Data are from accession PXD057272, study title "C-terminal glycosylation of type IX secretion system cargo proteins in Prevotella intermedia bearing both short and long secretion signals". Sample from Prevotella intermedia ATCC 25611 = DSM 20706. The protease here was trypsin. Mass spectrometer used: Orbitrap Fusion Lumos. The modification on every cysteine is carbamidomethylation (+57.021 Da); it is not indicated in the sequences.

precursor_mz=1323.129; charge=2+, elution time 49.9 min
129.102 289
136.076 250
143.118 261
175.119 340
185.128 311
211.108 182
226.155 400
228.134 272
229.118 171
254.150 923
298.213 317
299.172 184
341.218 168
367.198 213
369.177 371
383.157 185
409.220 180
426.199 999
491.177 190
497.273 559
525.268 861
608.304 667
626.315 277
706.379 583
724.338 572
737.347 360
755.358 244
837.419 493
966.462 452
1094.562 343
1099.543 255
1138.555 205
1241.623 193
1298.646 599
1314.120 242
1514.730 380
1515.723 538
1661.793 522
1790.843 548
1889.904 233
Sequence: [+26.0157]-VQDGVTEVEFSEGFKEISDNSFR - uncertain, 40%; none of these - uncertain, 60%
Neutral mass: 2644.243 Da
Annotation: 175.119 is y1, 211.108 is int EV-18, 226.155 is a2, 229.118 is int EV, 254.150 is b2, 369.177 is b3, 409.220 is y3, 426.199 is b4, 497.273 is a5, 525.268 is b5, 608.304 is b6-18, 626.315 is b6, 737.347 is b7-18, 755.358 is b7, 1314.120 is precursor-18^2, 1515.723 is y13